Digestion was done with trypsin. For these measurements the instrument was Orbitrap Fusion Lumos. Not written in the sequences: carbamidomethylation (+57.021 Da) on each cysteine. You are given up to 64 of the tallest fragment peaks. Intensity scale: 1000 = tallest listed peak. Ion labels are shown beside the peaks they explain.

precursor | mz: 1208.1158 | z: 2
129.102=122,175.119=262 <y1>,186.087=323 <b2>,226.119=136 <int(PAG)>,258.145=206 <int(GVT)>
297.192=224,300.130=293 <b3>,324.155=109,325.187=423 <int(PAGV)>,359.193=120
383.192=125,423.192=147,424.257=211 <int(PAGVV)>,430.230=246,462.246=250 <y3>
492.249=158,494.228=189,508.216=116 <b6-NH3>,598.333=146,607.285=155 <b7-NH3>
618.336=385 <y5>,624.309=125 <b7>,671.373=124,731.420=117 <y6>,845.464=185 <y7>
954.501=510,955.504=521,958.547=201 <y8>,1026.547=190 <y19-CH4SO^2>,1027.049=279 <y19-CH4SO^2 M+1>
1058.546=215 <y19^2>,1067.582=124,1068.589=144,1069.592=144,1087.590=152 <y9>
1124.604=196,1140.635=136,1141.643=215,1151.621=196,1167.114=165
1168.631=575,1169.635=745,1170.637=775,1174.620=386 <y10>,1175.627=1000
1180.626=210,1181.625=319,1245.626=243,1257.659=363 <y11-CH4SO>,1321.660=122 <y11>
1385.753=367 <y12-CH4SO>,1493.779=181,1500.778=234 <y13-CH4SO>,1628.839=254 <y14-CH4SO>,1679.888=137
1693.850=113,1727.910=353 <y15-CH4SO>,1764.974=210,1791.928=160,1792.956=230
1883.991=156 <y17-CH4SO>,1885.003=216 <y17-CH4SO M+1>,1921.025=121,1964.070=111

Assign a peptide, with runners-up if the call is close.
1. NANPAGVVQDKM[+15.9949]SELNIGVTWR, very likely, 90%
Likely interfering peptide: VNRVELQDITPPESVLQAM[+15.9949]EK, charge 2, m/z 1206.62; its peaks: y3 423.192, y4 494.228, b5 598.333, b8 954.501, b9 1067.582, b10 1168.631